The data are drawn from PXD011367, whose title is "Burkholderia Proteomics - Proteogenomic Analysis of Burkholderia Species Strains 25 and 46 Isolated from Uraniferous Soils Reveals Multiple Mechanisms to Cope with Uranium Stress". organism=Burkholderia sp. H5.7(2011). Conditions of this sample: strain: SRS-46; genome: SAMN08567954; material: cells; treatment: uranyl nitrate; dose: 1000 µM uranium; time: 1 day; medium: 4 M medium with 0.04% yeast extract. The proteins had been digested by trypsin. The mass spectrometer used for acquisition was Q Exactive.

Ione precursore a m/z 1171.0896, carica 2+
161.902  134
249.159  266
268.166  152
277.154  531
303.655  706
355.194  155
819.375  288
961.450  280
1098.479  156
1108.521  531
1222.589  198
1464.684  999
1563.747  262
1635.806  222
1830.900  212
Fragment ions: no ion series assigned
Top hit: no confident match